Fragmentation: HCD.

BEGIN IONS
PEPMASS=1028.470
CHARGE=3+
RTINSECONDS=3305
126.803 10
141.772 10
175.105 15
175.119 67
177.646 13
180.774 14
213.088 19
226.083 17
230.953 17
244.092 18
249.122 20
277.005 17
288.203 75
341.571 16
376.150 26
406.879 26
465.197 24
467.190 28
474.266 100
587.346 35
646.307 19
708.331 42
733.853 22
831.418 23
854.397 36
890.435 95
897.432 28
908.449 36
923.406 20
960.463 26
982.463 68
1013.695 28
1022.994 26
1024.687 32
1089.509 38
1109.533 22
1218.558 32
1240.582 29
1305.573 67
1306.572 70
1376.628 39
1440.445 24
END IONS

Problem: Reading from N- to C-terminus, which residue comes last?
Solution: Arginine, R.

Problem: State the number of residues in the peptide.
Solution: It has 27 residues.

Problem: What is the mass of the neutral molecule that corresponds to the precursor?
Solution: The neutral mass is 3082.388 Da, from (m/z − 1.00728) × 3.

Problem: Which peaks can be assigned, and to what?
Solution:
* 175.119 = y(1)
* 226.083 = internal-NE-H2O
* 244.092 = internal-NE
* 288.203 = y(2)
* 467.190 = b(4)
* 474.266 = y(4)
* 587.346 = y(5)
* 708.331 = b(6)
* 831.418 = y(7)
* 854.397 = b(15)²⁺
* 890.435 = b(8)-H2O
* 908.449 = b(8)
* 960.463 = y(8)
* 1089.509 = y(9)
* 1109.533 = b(10)
* 1218.558 = y(10)
* 1305.573 = y(11)
* 1306.572 = y(11) 13C
* 1376.628 = y(12)

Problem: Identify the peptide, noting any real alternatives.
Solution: (ac)-AESHLQSISNLNENQASEEEDELGELR
Confidence: confident

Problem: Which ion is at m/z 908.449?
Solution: m/z 908.449: b(8), the first 8 residues (AESHLQSI), charge 1+.

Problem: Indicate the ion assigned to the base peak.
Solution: That peak, m/z 474.266, is y(4): the last 4 residues (GELR), charge 1+.

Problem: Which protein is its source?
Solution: Protein phosphatase 1 regulatory subunit 1B (PPP1R1B, Q9UD71), residues 86 to 112.

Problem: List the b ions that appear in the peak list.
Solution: b4, b6, b8, b10 and b15.